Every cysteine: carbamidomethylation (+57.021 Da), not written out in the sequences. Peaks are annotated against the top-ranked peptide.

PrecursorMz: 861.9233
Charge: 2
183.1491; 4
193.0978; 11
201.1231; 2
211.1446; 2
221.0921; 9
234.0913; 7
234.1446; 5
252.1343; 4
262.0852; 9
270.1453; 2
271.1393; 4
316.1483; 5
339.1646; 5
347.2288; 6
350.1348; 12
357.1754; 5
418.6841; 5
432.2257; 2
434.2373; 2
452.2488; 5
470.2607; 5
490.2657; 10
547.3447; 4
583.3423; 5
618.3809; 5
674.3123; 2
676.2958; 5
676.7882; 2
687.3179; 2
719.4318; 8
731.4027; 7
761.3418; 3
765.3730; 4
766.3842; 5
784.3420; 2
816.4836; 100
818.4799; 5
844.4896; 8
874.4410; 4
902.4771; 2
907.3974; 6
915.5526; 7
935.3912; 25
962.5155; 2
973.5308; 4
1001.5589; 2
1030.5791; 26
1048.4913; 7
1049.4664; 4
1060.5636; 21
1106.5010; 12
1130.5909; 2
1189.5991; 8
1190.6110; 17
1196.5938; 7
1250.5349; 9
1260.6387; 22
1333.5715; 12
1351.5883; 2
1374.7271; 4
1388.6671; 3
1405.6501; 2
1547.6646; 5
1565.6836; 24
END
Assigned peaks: y11 at 1260.6387, y9 at 1060.5636, b3 at 350.1348, a2 at 193.0978, y4 at 490.2657, b2 at 221.0921, y7 at 844.4896, y10 at 1189.5991, y6 at 731.4027, internal SLD at 316.1483, y8 at 973.5308
Likeliest peptide: GYELAESEIQISLDR (confidence 0.90)
Chemical formula: C74H119N19O28
Precursor mass error: -8.8 ppm
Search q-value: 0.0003
Source protein: DNA-directed RNA polymerases I, II, and III subunit RPABC1 (BJF96_g3503, A0A2J8C8N7)
Protein positions: 29-43
Neutral mass: 1721.832 Da
Residues whose order the peaks leave open: G1-Y2, Q10-I11, S12-R15

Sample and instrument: The analysed material came from Verticillium dahliae JR2. Sample conditions: strain: JR2; material: mycelium; medium: simulated xylem medium; time: 2 days; extract: GFP pull-down eluate. The sample was digested using trypsin. Measurements were performed with Q Exactive HF as the instrument. The peak lists were processed by MaxQuant, which moves fragments of known charge to their 1+ m/z.